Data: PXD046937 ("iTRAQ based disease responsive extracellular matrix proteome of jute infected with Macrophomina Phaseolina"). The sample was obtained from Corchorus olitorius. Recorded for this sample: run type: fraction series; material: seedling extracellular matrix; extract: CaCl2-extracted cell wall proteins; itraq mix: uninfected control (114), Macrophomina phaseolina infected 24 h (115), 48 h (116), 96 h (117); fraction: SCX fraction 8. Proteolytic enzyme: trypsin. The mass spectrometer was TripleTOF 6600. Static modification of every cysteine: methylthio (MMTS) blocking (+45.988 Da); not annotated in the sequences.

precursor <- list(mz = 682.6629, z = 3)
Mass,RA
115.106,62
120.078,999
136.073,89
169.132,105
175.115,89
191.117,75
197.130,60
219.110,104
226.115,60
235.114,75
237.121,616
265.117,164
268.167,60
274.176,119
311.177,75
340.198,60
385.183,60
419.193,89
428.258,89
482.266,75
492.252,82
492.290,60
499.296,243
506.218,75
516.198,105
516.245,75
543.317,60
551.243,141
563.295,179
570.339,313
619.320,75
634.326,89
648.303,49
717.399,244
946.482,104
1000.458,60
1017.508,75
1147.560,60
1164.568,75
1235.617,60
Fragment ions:
175.115 y1 +R
274.176 y2 +V
492.252 y4 +AM(+15.99)
563.295 y5 +A
634.326 y6 +A
265.117 b2 +TY
551.243 b5 +ATN
648.303 b6 +P
428.258 y4-CH4SO
499.296 y5-CH4SO
570.339 y6-CH4SO
717.399 y7-CH4SO
946.482 y9-CH4SO
1017.508 y10-CH4SO
1164.568 y11-CH4SO
1235.617 y12-CH4SO
419.193 b4-H2O
237.121 a2
169.132 PV-CO internal
191.117 AF-CO internal
197.130 PV internal
219.110 AF internal
268.167 PVA internal
120.078 imm(F)
136.073 imm(Y)
Suggested sequence: TYATNPVAFANDFAAAM(+15.99)VR (probable, 90%)
Mods: oxidation on M17; Chemical formula: C91H136N24O28S; Calculated mass: 2044.9677 Da; Error: -0.4 ppm; Explained intensity: 81%; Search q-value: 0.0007; Protein's organism: Corchorus olitorius